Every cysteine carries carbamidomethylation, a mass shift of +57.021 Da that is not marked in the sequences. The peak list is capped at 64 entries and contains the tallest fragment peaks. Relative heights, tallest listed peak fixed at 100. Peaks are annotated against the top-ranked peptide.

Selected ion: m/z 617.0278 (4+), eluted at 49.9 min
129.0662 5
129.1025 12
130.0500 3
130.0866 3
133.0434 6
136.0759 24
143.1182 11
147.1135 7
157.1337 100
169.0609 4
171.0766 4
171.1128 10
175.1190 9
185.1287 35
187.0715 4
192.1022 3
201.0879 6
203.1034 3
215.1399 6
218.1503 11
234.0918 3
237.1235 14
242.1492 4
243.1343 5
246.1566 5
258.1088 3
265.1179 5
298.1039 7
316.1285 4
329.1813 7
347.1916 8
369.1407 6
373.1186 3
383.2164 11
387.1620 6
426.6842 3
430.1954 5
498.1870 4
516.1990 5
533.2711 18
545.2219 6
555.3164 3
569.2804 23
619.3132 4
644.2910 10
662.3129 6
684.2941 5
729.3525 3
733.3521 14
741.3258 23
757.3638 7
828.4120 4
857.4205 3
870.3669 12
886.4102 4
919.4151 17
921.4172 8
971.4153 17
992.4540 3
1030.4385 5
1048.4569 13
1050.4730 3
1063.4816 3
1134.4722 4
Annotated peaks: 175.12 [y1]; 246.16 [y2]; 383.22 [y3]; 569.28 [y5]; 684.29 [y6]; 741.33 [y7]; 870.37 [y8]; 971.42 [y9]; 1134.47 [y10]; 185.13 [b2]; 729.35 [b7]; 828.41 [b8]; 426.68 [y8-H2O^2]; 157.13 [a2]; 169.06 [internal GE-H2O]; 187.07 [internal GE]; 215.14 [internal IE-CO]; 237.12 [internal TY-CO]; 243.13 [internal IE]; 265.12 [internal TY]; 430.20 [internal N[+0.9840]GEK]; 133.04 [imm C(cam)]; 136.08 [imm Y]
Suggested sequence: ALN[+0.9840]GEKDVIECTYTEGDGEHAR, 90%
Modifications: deamidation on N3; Formula: C101H157N29O41S; Theoretical neutral mass: 2464.0812 Da; Mass error: +0.3 ppm; Bond coverage: 12 of 21; Source protein: Malate dehydrogenase (mdh, B4F2A1); Location: 241-262; Organism: Proteus mirabilis; Residues whose order the peaks leave open: A1-L2, N3-D7, I9-T12, G18-E19

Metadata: Organisms in this study: Candida albicans and Proteus mirabilis HI4320. The sample: strain: HI4320; medium: KBM cell culture medium; treatment: none (unconditioned medium); time: 5 h. The peptides come from proteins digested with trypsin. Acquisition was done on Q Exactive HF.